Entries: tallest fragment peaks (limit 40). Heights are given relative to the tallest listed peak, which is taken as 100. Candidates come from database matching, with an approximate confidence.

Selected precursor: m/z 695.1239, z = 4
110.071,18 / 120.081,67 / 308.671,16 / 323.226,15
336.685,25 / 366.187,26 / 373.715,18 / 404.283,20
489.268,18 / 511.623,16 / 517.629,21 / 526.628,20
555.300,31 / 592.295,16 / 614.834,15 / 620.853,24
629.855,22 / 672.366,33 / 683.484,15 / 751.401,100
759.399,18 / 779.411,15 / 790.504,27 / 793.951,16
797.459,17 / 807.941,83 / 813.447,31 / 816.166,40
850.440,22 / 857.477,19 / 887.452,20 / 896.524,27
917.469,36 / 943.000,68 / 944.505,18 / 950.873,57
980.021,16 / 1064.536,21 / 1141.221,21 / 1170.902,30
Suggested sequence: [TMTpro]-VTSVVFHPSQDLVFSASPDATIR
Confidence: 0.90
Error: -2.0 ppm | Explained intensity: 45% | Backbone bonds with an ion: 9 of 22 | Neutral mass: 2776.466 Da | Order taken from the database: T2-V5, F6-S9, Q10-D11, S15-A16, P18-R23
Peak labels:
110.071,18 imm H / 120.081,67 imm F / 308.671,16 n/a / 323.226,15 n/a
336.685,25 y6++ / 366.187,26 n/a / 373.715,18 n/a / 404.283,20 b1
489.268,18 n/a / 511.623,16 n/a / 517.629,21 n/a / 526.628,20 n/a
555.300,31 n/a / 592.295,16 n/a / 614.834,15 n/a / 620.853,24 b9-H2O++
629.855,22 b9++ / 672.366,33 y6 / 683.484,15 n/a / 751.401,100 b11++
759.399,18 y7 / 779.411,15 n/a / 790.504,27 b5 / 793.951,16 n/a
797.459,17 n/a / 807.941,83 b12++ / 813.447,31 n/a / 816.166,40 n/a
850.440,22 n/a / 857.477,19 b13++ / 887.452,20 n/a / 896.524,27 n/a
917.469,36 y9 / 943.000,68 n/a / 944.505,18 n/a / 950.873,57 n/a
980.021,16 n/a / 1064.536,21 y10 / 1141.221,21 n/a / 1170.902,30 n/a

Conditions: Source species: Homo sapiens. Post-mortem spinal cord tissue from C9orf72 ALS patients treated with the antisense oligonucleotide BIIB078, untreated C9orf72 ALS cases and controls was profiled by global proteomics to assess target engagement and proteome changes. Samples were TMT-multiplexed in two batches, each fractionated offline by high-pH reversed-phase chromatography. Protein cleavage by trypsin. These are HCD spectra acquired on Orbitrap Astral.